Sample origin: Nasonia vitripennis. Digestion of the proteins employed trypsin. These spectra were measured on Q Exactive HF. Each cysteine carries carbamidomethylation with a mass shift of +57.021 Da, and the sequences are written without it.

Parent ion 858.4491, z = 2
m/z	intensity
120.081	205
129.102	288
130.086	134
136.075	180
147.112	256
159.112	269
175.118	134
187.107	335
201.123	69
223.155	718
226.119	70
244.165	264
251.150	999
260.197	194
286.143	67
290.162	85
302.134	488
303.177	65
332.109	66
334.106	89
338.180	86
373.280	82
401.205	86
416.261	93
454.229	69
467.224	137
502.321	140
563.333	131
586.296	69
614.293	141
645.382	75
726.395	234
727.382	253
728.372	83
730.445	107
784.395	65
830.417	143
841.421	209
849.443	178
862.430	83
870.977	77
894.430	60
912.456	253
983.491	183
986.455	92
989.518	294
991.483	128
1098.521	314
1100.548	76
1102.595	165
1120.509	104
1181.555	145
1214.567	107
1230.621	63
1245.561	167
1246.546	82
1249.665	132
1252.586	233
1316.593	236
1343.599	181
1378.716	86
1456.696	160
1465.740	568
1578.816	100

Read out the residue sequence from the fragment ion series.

The neutral mass of the precursor (m/z 858.4491, 2+) is 1714.884 Da.

The y ladder begins at 19.018 (water plus a proton) and is read from the C-terminus:
y1 147.112: +128.094 = K
y2 260.197: +113.085 = L/I
y3 373.280: +113.083 = L/I
y4 502.321: +129.041 = E
y? 989.518: +487.197 = an unassigned stretch
y? 1102.595: +113.077 = L/I
y? 1249.665: +147.070 = F
y? 1378.716: +129.051 = E
y? 1465.740: +87.024 = S
y? 1578.816: +113.076 = L/I
Last y ion to MH+: 137.07 = H

b ladder, starting at 1.007 for a proton, read from the N-terminus:
b2 251.150: +250.143 = a mass that would fit H + L/I
b3 338.180: +87.030 = S
b4 467.224: +129.044 = E
b5 614.293: +147.069 = F
b6 727.382: +113.089 = L/I
b7 784.395: +57.013 = G
b9 986.455: +202.060 = a mass that would fit A + M, or D + S
b11 1214.567: +228.112 = a mass that would fit D + L/I, or E + V, or M + P
b12 1343.599: +129.032 = E
b13 1456.696: +113.097 = L/I
The gap from the last b ion to the whole peptide (MH+, less water) is 241.18, which corresponds to a mass that would fit K + L/I

Putting the steps together: HLSEFLG[202.060 Da][228.112 Da]ELLK. This is not a full sequence. L stands for leucine or isoleucine, which have the same mass.

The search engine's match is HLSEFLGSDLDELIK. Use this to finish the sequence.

202.060: SD, 202.059 by calculation
228.112: LD, 228.111 by calculation
The whole peptide comes to 1714.878 Da, against 1714.884 measured.

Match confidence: 99%
Interpreted peaks:
- 251.150: b2
- 223.155: a2
- 1465.740: y13
- 989.518: y9
- 129.102: y1-H2O
- 147.112: y1
- 727.382: b6
- 120.081: immonium F
- 260.197: y2
- 1343.599: b12
- 849.443: prec-H2O 2+
- 1102.595: y10
- 1456.696: b13
- 614.293: b5
- 502.321: y4
- 467.224: b4
- 130.086: y1-NH3
- 1249.665: y11
- 1214.567: b11
- 1578.816: y14
- 986.455: b9
- 1378.716: y12
- 338.180: b3
- 373.280: y3
- 201.123: int. LS
- 586.296: a5
- 784.395: b7
Likely co-fragmented peptide: SVDVAM(+15.99)DAADYFLQR, charge 2, m/z 858.90; its peaks: y1 175.118, b2 187.107, b3 302.134, y2 303.177, b4 401.205, y3 416.261, y4 563.333, y5 726.395, y6 841.421, y7 912.456, y8 983.491, y9 1098.521, y10 1245.561, y11 1316.593